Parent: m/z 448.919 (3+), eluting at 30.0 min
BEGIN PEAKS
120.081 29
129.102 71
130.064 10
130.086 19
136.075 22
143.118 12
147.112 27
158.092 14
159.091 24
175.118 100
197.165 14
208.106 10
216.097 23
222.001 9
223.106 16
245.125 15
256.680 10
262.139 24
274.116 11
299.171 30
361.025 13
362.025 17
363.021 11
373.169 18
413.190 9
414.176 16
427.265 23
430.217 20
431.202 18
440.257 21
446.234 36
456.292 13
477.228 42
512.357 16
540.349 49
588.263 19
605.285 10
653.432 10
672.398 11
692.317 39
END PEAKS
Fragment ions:
mz,ion
147.112,y1
262.139,y2
477.228,y4
605.285,y5
692.317,y6
427.265,b4
540.349,b5
653.432,b6
129.102,y1-H2O
130.086,y1-NH3
373.169,y3-NH3
588.263,y5-NH3
512.357,a5
299.171,internal-LQG
Best candidate: KLQGILSQSQDK
Assignment confidence: 0.99
Next best: nothing close
Modified residues: none
Elemental formula: C57H101N17O20
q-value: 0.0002
From protein: Golgin subfamily A member 4 (Golga4, Q91VW5)
Neutral mass: 1343.735 Da
Residues the ladder does not order: K1-G4, S9-Q10

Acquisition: The sample material stems from Mus musculus. Sample details: material: male germ cells; fraction: fraction 4. Digestion protease: trypsin. Data were collected with HCD fragmentation on Q Exactive HF.